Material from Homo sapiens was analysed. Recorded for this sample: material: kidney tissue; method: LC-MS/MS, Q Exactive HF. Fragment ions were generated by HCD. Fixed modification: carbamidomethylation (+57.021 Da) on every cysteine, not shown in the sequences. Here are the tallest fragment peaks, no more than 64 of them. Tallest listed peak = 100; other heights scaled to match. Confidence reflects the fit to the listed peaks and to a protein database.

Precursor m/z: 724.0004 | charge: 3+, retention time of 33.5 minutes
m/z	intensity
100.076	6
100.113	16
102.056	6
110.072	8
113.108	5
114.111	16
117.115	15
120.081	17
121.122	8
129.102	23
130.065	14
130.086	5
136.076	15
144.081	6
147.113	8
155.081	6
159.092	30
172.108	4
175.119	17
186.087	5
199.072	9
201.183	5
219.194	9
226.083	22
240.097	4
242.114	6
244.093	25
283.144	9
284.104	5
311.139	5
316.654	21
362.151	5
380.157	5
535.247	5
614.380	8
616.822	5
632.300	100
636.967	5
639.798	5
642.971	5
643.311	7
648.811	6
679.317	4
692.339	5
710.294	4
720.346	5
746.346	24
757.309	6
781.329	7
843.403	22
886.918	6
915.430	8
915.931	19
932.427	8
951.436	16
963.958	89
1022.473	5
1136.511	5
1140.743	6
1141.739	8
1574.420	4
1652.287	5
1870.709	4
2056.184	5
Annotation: 175.12 = y(1) +R | 535.25 = y(5) | 632.30 = y(6) +P | 316.65 = y(6)²⁺ | 746.35 = y(7) +N | 932.43 = y(8) +W | 843.40 = y(16)²⁺ | 886.92 = y(17)²⁺ +S | 915.43 = y(18)²⁺ +G | 963.96 = y(19)²⁺ +P | 642.97 = y(19)³⁺ | 244.09 = b(2) +Q[Deamidated]N | 226.08 = b(2)-H2O | 380.16 = b(4)-H2O | 720.35 = b(7)-H2O | 102.06 = a(1) | 155.08 = int PG | 242.11 = int PGS | 159.09 = imm(W) | 643.31 = y(19)³⁺ iso1
Putative peptide: Q[Deamidated]NPGSPRPGSTGTWNPGSSER
Chance of being right: 0.75
Other candidates: QN[Deamidated]PGSPRPGSTGTWNPGSSER, 0.25
Too few site-determining ions to place the modification firmly.
Neutral mass: 2168.979 Da